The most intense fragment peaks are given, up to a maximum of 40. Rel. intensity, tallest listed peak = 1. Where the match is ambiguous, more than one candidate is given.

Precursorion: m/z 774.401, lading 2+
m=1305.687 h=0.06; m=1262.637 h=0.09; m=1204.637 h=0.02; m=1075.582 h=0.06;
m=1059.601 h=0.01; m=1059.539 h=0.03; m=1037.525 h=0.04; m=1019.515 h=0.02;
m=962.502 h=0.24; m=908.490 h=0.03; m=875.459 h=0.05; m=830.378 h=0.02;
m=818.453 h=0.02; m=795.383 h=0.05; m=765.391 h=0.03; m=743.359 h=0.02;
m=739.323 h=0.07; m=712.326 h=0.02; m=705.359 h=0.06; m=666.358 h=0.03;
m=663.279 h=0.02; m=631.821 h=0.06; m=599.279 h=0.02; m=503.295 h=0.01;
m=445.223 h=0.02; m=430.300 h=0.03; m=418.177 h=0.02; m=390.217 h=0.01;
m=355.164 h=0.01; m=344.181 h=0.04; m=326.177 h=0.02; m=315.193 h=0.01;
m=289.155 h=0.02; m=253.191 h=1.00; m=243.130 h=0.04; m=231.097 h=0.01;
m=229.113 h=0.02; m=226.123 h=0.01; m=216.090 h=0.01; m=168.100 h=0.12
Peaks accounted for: 430.300 y4 | 705.359 y6 +C[Carbamidomethyl]D | 818.453 y7 +I | 875.459 y8 +G | 962.502 y9 +S | 1075.582 y10 +L | 1204.637 y11 +E | 1305.687 y12 +T | 243.130 b2 +IE | 344.181 b3 +T | 326.177 b3-H2O | 765.391 p-H2O²⁺ | 418.177 internal SGIC[Carbamidomethyl]
Suggested sequence: IETELSGIC[Carbamidomethyl]DGILK
Chance of being right: 99%
PTMs: carbamidomethylation on C9 | Molecular formula: C66H114N16O24S | Calculated mass: 1546.7913 Da | Residues whose order the peaks leave open: I1-E2, C9-D10, G11-K14

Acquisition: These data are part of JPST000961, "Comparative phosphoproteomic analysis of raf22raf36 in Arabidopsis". Species: Arabidopsis thaliana. The proteins had been digested by trypsin. Measurements were performed with TripleTOF 5600 as the instrument.